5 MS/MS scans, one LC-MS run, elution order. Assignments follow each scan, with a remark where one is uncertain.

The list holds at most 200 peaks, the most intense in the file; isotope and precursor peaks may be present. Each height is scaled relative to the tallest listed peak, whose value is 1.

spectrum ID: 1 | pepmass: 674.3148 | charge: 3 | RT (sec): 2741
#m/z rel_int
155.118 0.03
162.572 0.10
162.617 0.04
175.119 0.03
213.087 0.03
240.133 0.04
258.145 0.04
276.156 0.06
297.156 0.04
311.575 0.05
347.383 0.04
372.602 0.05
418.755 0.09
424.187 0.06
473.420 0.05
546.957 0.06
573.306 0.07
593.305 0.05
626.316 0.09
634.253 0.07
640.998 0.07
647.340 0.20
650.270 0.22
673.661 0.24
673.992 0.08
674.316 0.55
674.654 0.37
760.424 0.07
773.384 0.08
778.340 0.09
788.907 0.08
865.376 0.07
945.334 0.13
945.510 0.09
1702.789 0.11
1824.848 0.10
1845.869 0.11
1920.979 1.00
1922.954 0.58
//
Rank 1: [Gln->pyro-Glu]-QTQRS[Phospho]PDSLANIKNEEK [0.80]; alternatively [Gln->pyro-Glu]-QT[Phospho]QRSPDSLANIKNEEK [0.05]
The fragments leave the site open.
Neutral mass: 2019.923 Da
Peak labels, taking the likeliest candidate: y2 = 276.156; y5 = 647.340; y6 = 760.424; y8 = 945.510; y10++ = 573.306; b2 = 213.087; y2-H2O = 258.145; b7-H3PO4 = 778.340; b8-H3PO4 = 865.376; b8-H2O = 945.334; parent+++ = 674.316; parent+++ isotope = 674.654

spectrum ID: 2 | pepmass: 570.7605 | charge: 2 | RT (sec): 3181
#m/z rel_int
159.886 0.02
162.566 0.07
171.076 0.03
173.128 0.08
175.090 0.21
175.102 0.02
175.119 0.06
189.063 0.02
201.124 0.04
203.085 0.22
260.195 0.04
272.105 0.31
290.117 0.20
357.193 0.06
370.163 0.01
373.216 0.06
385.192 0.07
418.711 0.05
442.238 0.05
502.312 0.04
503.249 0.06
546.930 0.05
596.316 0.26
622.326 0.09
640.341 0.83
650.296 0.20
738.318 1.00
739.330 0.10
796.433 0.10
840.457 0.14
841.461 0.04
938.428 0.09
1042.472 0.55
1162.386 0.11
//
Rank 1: AMSIPTS[Phospho]PTR [0.95]
Precursor error: +1.6 ppm | Neutral mass: 1139.506 Da
Peak labels: y1 = 175.119; y3 = 373.216; y6 = 738.318; y8 = 938.428; b2 = 203.085; b3 = 290.117; y4-H3PO4 = 442.238; y6-H3PO4 = 640.341; y8-H3PO4 = 840.457; b3-H2O = 272.105; b4-H2O = 385.192; a2 = 175.090; int. SI-CO = 173.128; int. SI = 201.124; y8-H3PO4 isotope = 841.461

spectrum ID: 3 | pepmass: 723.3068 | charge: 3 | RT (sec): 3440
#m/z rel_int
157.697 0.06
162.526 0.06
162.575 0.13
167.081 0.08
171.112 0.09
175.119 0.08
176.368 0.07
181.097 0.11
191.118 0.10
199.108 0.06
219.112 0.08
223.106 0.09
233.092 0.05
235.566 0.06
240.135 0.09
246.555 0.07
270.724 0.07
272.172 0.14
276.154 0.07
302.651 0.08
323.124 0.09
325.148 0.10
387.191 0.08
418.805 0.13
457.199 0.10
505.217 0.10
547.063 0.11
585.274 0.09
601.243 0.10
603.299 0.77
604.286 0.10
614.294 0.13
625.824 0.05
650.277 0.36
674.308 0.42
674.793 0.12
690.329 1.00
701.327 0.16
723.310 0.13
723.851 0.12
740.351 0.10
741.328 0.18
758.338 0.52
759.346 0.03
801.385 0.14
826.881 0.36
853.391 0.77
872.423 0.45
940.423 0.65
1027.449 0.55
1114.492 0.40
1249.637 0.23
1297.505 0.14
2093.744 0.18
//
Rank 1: FAS[Phospho]PTQSGPTSSSYSPTEEK [0.70]; alternatively FASPT[Phospho]QSGPTSSSYSPTEEK [0.15]; alternatively FASPTQS[Phospho]GPTSSSYSPTEEK [0.10]
The fragments leave the site open.
Neutral mass: 2166.899 Da
Peak labels, taking the likeliest candidate: y2 = 276.154; y5 = 603.299; y6 = 690.329; y7 = 853.391; y8 = 940.423; y9 = 1027.449; y10 = 1114.492; b2 = 219.112; y3-H2O = 387.191; b6-H3PO4 = 614.294; b7-H3PO4 = 701.327; b8-H3PO4 = 758.338; b13-H2O = 1297.505; a2 = 191.118; parent+++ = 723.310; int. PT-CO = 171.112; int. PT-H2O = 181.097; int. PT = 199.108; b8-H3PO4 isotope = 759.346

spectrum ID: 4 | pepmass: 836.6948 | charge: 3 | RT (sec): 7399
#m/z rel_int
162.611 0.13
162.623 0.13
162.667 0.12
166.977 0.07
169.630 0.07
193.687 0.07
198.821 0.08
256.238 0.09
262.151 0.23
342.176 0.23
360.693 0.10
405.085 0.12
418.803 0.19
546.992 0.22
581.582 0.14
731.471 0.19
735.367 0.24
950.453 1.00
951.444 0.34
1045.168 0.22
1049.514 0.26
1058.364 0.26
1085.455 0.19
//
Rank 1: NNLFADS[Phospho]TDLQC[Carbamidomethyl]VSQSSLADSR [0.60]; alternatively NNLFADST[Phospho]DLQC[Carbamidomethyl]VSQSSLADSR [0.30]
The fragments leave the site open.
Neutral mass: 2507.063 Da
Peak labels, taking the likeliest candidate: y2 = 262.151; y7 = 735.367; y9 = 950.453; y10 = 1049.514; b3 = 342.176; b9 = 1058.364

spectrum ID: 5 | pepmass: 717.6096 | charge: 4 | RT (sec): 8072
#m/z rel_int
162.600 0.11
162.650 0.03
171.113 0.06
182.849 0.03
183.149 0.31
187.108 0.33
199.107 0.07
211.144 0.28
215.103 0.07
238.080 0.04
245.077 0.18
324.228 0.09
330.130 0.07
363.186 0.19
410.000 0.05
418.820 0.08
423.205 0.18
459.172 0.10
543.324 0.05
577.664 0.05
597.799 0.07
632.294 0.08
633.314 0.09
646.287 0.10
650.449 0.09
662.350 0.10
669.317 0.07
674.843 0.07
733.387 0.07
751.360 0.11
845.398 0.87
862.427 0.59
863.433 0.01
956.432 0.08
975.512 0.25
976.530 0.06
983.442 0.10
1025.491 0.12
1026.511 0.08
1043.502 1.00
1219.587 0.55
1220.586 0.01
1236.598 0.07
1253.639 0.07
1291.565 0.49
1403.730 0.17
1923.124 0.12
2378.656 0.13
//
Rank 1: LAQDNRTDS[Phospho]PLPILPLPTPDVETER [0.80]; alternatively LAQDNRT[Phospho]DSPLPILPLPTPDVETER [0.10]
The fragments leave the site open.
Neutral mass: 2866.409 Da
Peak labels, taking the likeliest candidate: y5 = 633.314; y7 = 845.398; y7++ = 423.205; y9 = 1043.502; y11 = 1253.639; b11 = 1291.565; b11++ = 646.287; b13++ = 751.360; y9-H2O = 1025.491; y11-NH3 = 1236.598; y18-NH3++ = 1026.511; b9-H3PO4 = 983.442; b13-H3PO4 = 1403.730; int. PT-CO = 171.113; int. PL-CO = 183.149; int. DV-CO = 187.108; int. PT = 199.107; int. PL = 211.144; int. DV = 215.103; int. LPI = 324.228

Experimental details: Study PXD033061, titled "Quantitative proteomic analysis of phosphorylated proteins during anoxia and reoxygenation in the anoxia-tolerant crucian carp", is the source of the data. The sample originates from Carassius carassius. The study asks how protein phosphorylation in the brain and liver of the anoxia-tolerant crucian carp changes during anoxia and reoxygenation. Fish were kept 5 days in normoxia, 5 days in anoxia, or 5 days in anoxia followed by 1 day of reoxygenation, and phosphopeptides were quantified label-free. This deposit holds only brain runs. Conditions of this sample: material: brain; extract: phosphopeptides (TiO2 enrichment). Protease: trypsin. Instrument of acquisition: Q Exactive.